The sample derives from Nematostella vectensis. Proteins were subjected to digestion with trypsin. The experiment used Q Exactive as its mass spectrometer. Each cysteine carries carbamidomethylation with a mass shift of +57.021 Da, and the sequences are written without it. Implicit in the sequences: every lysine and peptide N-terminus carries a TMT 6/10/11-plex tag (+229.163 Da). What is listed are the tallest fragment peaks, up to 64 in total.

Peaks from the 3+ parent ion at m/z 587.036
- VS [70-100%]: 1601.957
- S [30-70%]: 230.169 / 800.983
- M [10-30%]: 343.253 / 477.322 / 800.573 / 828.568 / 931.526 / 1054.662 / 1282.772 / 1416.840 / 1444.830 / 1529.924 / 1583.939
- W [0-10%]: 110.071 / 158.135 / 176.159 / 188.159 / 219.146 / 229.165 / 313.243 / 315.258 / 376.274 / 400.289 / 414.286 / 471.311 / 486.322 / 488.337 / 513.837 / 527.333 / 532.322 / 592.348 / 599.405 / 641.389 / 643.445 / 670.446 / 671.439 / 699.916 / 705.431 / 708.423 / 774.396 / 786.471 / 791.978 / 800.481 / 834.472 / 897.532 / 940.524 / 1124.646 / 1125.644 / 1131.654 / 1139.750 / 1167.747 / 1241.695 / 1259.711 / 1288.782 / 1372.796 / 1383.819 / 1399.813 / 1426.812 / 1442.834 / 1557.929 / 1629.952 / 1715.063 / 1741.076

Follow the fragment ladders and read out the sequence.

The precursor is at m/z 587.036, its charge is 3+, and its neutral mass is 1758.086 Da.

y series, C-terminal residue first, counted from water plus a proton (19.018):
y1 376.274: +357.256 = K(+229.16)
y2 477.322: +101.048 = T
y3 592.348: +115.026 = D
y4 705.431: +113.083 = L/I
y5 834.472: +129.041 = E
y6 931.526: +97.054 = P
y7 1288.782: +357.256 = K(+229.16)
y8 1416.840: +128.058 = Q
From the last y ion up to MH+: 342.25 = L/I with the terminal +229.16

b series, N-terminal residue first, counted from a proton (1.007):
b1 343.253: +342.246 = L/I with the terminal +229.16
b2 471.311: +128.058 = Q
b3 828.568: +357.257 = K(+229.16)
b5 1054.662: +226.094 = a gap consistent with E + P
b6 1167.747: +113.085 = L/I
b7 1282.772: +115.025 = D
b8 1383.819: +101.047 = T
Remaining mass between the last b ion and MH+ - H2O: 357.26 = K(+229.16)

The sequence assigned to this spectrum is IQKPELDTK, and its computed mass is 1758.086 Da. These steps cannot tell L from I.

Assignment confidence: 99%
Explained peaks: 230.169 tag ion; 477.322 y2; 1282.772 b7; 931.526 y6; 828.568 b3; 1054.662 b5; 800.573 a3; 1416.840 y8; 343.253 b1; 471.311 b2; 315.258 a1; 1288.782 y7; 705.431 y4; 592.348 y3; 376.274 y1; 1399.813 y8-NH3; 1167.747 b6; 699.916 y8-H2O²⁺; 834.472 y5; 1383.819 b8; 1139.750 a6